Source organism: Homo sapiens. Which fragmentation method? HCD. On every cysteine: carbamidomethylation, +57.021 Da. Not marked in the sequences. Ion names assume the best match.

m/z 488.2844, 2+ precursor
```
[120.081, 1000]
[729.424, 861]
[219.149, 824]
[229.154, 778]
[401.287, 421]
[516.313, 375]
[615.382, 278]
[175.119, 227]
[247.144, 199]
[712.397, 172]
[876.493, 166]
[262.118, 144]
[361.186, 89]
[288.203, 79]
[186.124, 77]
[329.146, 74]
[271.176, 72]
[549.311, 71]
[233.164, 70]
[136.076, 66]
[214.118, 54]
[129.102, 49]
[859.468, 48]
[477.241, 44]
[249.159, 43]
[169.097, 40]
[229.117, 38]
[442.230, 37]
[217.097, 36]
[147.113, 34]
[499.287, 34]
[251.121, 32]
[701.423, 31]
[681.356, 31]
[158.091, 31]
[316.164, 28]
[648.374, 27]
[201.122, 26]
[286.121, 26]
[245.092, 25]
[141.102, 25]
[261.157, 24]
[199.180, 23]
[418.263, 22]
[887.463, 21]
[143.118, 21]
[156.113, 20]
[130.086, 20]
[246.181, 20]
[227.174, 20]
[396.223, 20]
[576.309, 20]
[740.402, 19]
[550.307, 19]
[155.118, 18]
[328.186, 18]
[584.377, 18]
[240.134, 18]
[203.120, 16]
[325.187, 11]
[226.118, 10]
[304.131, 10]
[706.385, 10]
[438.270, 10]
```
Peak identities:
175.12  y1
288.20  y2
401.29  y3
516.31  y4
615.38  y5
729.42  y6
876.49  y7
247.14  b2
361.19  b3
158.09  y1-NH3
271.18  y2-NH3
499.29  y4-NH3
712.40  y6-NH3
859.47  y7-NH3
219.15  a2
186.12  int NV-CO
199.18  int IL-CO
201.12  int DI-CO
214.12  int NV
227.17  int IL
229.12  int DI
262.12  int FN
328.19  int VDI
329.15  int NVD
442.23  int NVDI
120.08  imm(F)
Possible identities:
  VFNVDILR, probability 99%
Molecular formula: C45H74N12O12 | Calculated mass: 974.5549 Da | Share of listed intensity explained: 75% | Cleavages seen: 7 of 7 | From protein: Ligand-gated cation channel ZACN (ZACN, Q401N2) | Location: 71-78 | Protein's organism: Homo sapiens | Residues the ladder does not order: none